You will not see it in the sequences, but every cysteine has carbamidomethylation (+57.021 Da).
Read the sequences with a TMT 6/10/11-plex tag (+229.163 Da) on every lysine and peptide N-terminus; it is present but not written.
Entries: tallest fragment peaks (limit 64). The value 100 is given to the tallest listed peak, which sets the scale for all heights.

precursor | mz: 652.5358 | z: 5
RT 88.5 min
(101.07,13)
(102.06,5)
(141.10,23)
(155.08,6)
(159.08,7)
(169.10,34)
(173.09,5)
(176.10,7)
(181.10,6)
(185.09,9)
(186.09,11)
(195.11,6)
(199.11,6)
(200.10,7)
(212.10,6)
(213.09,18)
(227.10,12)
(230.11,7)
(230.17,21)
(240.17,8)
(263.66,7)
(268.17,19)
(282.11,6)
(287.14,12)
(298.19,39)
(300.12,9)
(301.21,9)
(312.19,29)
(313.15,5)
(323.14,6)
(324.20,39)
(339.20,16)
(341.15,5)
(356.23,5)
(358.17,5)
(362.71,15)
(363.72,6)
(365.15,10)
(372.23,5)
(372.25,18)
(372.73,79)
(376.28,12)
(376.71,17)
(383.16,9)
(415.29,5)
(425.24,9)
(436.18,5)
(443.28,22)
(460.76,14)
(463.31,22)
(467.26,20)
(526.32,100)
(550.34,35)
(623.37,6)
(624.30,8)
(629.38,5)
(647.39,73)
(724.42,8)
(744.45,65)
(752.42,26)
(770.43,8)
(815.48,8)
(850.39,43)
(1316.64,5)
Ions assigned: 376.28 y1, 463.31 y2, 550.34 y3, 647.39 y4, 324.20 y4 2+, 744.45 y5, 372.73 y5 2+, 815.48 y6, 301.21 b1, 372.25 b2, 443.28 b3, 624.30 b4, 850.39 b6, 1316.64 b11, 629.38 y4-H2O, 363.72 y5-H2O 2+, 526.32 b4-H3PO4, 623.37 b5-H3PO4, 752.42 b6-H3PO4, 415.29 a3, 141.10 PA-CO internal, 155.08 TA-H2O internal, 159.08 TG internal, 169.10 PA internal, 173.09 TA internal, 185.09 PS internal, 186.09 GQ internal, 195.11 PP internal, 199.11 PE-CO internal, 200.10 AQ internal, 212.10 GAT-H2O internal, 213.09 PD internal, 227.10 PE internal, 230.11 GAT internal, 268.17 PAV internal, 282.11 PDS-H2O internal, 287.14 TGQ internal, 300.12 PDS internal, 339.20 PAVA internal, 341.15 QPD internal, 358.17 ATGQ internal, 467.26 PAVAQ internal, 101.07 immonium Q, 102.06 immonium E, 230.17 whole tag
Match: AAAT[Phospho]PEPAVAQPDSTALEGATGQAPPSSK
Match probability: 0.90
Mods: phosphorylation on T4
Calculated mass: 3257.6223 Da
Precursor error: +6.2 ppm
Matched intensity: 81%
Protein match: CaM kinase-like vesicle-associated protein (Camkv, Q3UHL1)
Residues: 467-495

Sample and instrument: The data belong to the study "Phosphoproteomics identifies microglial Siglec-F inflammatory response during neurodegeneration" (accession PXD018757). The biological material was derived from Mus musculus. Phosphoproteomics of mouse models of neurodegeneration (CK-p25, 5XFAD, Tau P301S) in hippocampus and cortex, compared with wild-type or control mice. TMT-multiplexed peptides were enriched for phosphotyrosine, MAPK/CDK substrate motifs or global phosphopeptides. Conditions of this sample: method: TMT labelled, phosphopeptide enrichment, LC-MS/MS. Protease used: trypsin. Method used for fragmentation: HCD.